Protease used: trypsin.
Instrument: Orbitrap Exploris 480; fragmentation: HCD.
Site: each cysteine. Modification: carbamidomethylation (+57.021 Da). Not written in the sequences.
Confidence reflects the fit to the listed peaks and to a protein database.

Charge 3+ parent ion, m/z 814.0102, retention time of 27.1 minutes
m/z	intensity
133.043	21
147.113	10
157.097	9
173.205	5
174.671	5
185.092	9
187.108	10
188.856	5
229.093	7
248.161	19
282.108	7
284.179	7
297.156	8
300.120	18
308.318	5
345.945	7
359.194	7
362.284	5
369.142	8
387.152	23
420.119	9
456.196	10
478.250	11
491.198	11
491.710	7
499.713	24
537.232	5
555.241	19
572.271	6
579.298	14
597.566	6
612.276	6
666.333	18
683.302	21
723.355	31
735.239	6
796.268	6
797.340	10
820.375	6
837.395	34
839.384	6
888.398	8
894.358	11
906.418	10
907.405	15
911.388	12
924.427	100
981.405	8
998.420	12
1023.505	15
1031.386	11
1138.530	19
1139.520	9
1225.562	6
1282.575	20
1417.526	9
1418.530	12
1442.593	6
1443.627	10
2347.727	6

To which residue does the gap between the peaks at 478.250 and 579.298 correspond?
They sit 101.048 apart, and that matches threonine (T) (residue mass 101.048).

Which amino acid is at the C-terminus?
Lysine, written K.

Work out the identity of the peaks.
147.113 [y1] | 248.161 [y2] | 478.250 [y4] | 579.298 [y5] | 666.333 [y6] | 723.355 [y7] | 837.395 [y8] | 924.427 [y9] | 1023.505 [y10] | 1138.530 [y11] | 1225.562 [y12] | 1282.575 [y13] | 1442.593 [y14] | 185.092 [b2] | 300.120 [b3] | 387.152 [b4] | 555.241 [b6] | 683.302 [b7] | 797.340 [b8] | 911.388 [b9] | 998.420 [b10] | 1417.526 [b14] | 359.194 [y3-H2O] | 820.375 [y8-NH3] | 906.418 [y9-H2O] | 907.405 [y9-NH3] | 282.108 [b3-H2O] | 369.142 [b4-H2O] | 537.232 [b6-H2O] | 894.358 [b9-NH3] | 981.405 [b10-NH3] | 157.097 [a2] | 187.108 [internal-VS] | 229.093 [internal-NN] | 297.156 [internal-PAQ] | 420.119 [internal-CGSD] | 612.276 [internal-PAQNNS] | 133.043 [imm(C(cam))] | 1418.530 [b14 13C]

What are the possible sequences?
SPDSPAQNNSCGSDVSNGSTTETK
P(correct): 99%